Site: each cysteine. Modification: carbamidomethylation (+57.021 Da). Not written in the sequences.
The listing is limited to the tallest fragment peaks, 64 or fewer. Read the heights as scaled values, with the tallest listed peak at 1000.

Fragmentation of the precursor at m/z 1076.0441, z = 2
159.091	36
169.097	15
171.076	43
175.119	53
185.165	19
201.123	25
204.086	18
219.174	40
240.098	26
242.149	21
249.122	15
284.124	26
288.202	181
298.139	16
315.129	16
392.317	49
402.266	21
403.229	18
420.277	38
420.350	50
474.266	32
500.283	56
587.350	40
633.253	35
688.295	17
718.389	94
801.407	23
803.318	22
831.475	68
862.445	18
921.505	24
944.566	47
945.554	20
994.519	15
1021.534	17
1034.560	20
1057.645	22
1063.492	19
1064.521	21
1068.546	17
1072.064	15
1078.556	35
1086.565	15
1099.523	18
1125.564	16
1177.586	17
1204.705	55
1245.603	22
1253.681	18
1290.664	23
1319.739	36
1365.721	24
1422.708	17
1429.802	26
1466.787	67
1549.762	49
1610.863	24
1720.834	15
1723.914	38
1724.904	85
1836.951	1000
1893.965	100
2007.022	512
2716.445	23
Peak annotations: 175.12: y1 +R | 288.20: y2 +I | 403.23: y3 +D | 474.27: y4 +A | 587.35: y5 +L | 718.39: y6 +M | 831.48: y7 +L | 944.57: y8 +L | 1057.65: y9 +L | 1204.71: y10 +F | 1319.74: y11 +D | 1610.86: y14 +GSF | 1723.91: y15 +P[Oxidation] | 1836.95: y16 +P[Oxidation] | 1893.97: y17 +G | 2007.02: y18 +P[Oxidation] | 315.13: b4 | 240.10: b3-H2O | 171.08: P[Oxidation]G internal | 284.12: P[Oxidation]GP[Oxidation] internal | 633.25: P[Oxidation]P[Oxidation]GSFD internal
Peptide: GSP[Oxidation]GP[Oxidation]P[Oxidation]GSFDFLLLMLADIR (strong, 90%)
PTMs: oxidation on P3, oxidation on P5 and oxidation on P6
Molecular formula: C97H151N23O30S
Calculated monoisotopic mass: 2150.0718 Da
Mass error: +0.9 ppm
Matched intensity: 68%
Backbone bonds with an ion: 16 of 19
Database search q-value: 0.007
Protein match: Collagen and calcium-binding EGF domain-containing protein 1 (CCBE1, Q6UXH8)
Protein's organism: Homo sapiens

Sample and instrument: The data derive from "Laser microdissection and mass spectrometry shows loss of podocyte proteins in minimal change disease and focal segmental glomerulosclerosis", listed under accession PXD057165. Biological source: Homo sapiens. The sample: material: kidney glomeruli (laser-microdissected, FFPE biopsy); clinical group: membranous nephropathy. Proteolysis was carried out with trypsin. The instrument in this experiment was Q Exactive.